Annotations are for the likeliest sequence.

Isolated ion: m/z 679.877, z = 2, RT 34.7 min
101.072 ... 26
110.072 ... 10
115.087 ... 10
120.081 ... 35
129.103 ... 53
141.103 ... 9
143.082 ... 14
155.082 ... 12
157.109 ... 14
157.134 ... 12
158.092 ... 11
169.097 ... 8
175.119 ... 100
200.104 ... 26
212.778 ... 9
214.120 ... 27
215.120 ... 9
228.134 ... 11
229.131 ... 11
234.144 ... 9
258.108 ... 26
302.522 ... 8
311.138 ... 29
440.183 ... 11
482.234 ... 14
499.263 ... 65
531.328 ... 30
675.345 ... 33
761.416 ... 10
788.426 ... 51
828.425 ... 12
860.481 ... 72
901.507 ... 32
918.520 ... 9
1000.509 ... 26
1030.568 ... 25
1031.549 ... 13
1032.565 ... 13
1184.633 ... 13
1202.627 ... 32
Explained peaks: 175.119 (y1 +R) | 531.328 (y5) | 761.416 (y7 +TE) | 860.481 (y8 +V) | 1202.627 (y12) | 499.263 (b5) | 828.425 (b8 +VTE) | 1000.509 (b10 +TA) | 1184.633 (b12 +IA) | 157.109 (y1-H2O) | 158.092 (y1-NH3) | 229.131 (y2-NH3) | 482.234 (b5-NH3) | 228.134 (int GIG)
Suggested sequence: RGIGDVTETAIAR, probability 0.99
Theoretical neutral mass: 1357.7314 Da
Explained intensity: 45%
Bond coverage: 6 of 12
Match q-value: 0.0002
Residues whose order the peaks leave open: G2-D5, T7-E8, T9-A10, I11-A12

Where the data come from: The material is from Microbacterium sp. Conditions of this sample: strain: HG3. Protein cleavage by trypsin. The peptides were measured on Q Exactive HF.